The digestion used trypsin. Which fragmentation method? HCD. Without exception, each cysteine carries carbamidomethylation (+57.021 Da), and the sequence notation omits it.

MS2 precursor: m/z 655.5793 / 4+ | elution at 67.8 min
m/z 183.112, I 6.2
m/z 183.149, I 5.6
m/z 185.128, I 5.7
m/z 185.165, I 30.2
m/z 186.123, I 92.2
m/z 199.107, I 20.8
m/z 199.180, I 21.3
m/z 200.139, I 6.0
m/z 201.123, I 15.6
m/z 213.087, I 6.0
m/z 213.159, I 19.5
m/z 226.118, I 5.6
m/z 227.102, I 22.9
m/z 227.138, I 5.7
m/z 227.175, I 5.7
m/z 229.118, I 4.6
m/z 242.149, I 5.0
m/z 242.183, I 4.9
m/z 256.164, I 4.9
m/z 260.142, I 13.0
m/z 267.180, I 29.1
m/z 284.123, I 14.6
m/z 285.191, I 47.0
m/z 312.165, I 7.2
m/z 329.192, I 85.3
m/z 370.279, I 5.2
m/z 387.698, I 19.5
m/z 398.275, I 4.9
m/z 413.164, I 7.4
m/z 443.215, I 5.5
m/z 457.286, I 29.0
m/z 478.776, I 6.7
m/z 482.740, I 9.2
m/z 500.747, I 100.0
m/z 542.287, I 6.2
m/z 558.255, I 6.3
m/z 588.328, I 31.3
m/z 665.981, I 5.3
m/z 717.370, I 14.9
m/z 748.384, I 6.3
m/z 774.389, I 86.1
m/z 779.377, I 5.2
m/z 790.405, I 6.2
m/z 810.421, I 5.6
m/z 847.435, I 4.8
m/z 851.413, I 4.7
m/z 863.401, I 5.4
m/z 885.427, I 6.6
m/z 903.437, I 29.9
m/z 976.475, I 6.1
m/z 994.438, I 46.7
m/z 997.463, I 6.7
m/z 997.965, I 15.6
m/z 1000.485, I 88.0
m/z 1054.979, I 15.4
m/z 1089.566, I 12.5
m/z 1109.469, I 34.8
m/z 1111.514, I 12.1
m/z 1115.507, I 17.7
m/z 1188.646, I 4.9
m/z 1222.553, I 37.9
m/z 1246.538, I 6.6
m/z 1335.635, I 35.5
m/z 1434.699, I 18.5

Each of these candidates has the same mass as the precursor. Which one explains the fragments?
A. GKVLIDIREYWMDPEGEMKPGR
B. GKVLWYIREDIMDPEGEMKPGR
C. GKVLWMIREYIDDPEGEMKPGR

GKVLIDIREYWMDPEGEMKPGR, labeled A. Series b and y, matched ions: 19 for A, 17 for B and 16 for C.

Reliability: confident, 99%
Labelled peaks: 185.165 [int. VL-CO]; 186.123 [b2]; 199.107 [int. PE-CO]; 199.180 [int. LI-CO]; 201.123 [int. ID-CO]; 213.087 [int. DP]; 213.159 [int. VL]; 227.102 [int. PE]; 227.175 [int. LI]; 229.118 [int. ID]; 260.142 [int. MK]; 267.180 [b3-H2O]; 284.123 [int. PEG]; 285.191 [b3]; 312.165 [y3-NH3]; 329.192 [y3]; 370.279 [a4]; 387.698 [y7(2+)]; 398.275 [b4]; 413.164 [int. PEGE]; 443.215 [y8-H2O(2+)]; 457.286 [y4]; 500.747 [y9(2+)]; 558.255 [y10(2+)]; 588.328 [y5]; 717.370 [y6]; 774.389 [y7]; 810.421 [b13(2+)]; 885.427 [y8-H2O]; 903.437 [y8]; 997.463 [y16(2+)]; 997.965 [y16(2+) iso1]; 1000.485 [y9]; 1054.979 [y17(2+)]; 1111.514 [y18(2+)]; 1115.507 [y10]; 1246.538 [y11]